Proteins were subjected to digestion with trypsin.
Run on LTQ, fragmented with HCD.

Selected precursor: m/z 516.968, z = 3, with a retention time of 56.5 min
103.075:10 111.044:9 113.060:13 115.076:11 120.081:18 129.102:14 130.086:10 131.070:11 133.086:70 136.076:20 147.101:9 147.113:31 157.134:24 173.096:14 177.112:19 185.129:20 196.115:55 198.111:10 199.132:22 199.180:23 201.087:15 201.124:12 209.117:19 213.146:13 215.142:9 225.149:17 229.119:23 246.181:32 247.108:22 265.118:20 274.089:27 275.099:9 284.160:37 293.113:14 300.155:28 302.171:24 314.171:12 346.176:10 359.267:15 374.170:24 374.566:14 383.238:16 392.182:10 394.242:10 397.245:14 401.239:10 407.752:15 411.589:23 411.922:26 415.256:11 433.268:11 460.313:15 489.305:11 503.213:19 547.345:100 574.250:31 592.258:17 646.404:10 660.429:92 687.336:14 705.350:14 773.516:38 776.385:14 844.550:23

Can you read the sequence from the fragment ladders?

The precursor has m/z 516.968 and charge 3+, which gives a neutral mass of 1547.882 Da.

y ions: C-terminus first, starting mass water plus a proton (19.018):
y1 147.113: +128.095 = K
y2 246.181: +99.068 = V
y3 359.267: +113.086 = L/I
y4 460.313: +101.046 = T
y5 547.345: +87.032 = S
y6 660.429: +113.084 = L/I
y7 773.516: +113.087 = L/I
y8 844.550: +71.034 = A
Subtracting the last y ion from MH+: 704.34 = residues left unassigned

The b series is read from the N-terminus and starts from a proton (1.007):
b2 293.113: +292.106 = a gap, perhaps E + Y
b3 392.182: +99.069 = V
b5 592.258: +200.076 = a gap, perhaps A + E
b6 705.350: +113.092 = L/I
b7 776.385: +71.035 = A

These singly charged ions give only part of the sequence: [292.106]V[200.076]LALLSTLVK. I and L are not distinguished.

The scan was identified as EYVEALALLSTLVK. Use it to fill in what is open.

The gap of 292.106 is EY, calculated 292.106.
The gap of 200.076 is EA, calculated 200.080.
Peptide mass: 1547.881 Da (calculated).

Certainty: confident, 99%
Annotation:
- 129.102: y1-H2O
- 130.086: y1-NH3
- 136.076: imm. Y
- 147.113: y1
- 157.134: int. AL-CO
- 185.129: int. AL
- 201.087: int. EA
- 201.124: int. LS
- 229.119: int. VE
- 246.181: y2
- 265.118: a2
- 275.099: b2-H2O
- 284.160: int. LST-H2O
- 293.113: b2
- 300.155: int. VEA
- 302.171: int. LST
- 314.171: int. EAL
- 359.267: y3
- 374.170: b3-H2O
- 392.182: b3
- 401.239: int. STLV
- 415.256: int. LLST
- 460.313: y4
- 503.213: b4-H2O
- 547.345: y5
- 574.250: b5-H2O
- 592.258: b5
- 660.429: y6
- 687.336: b6-H2O
- 705.350: b6
- 773.516: y7
- 776.385: b7
- 844.550: y8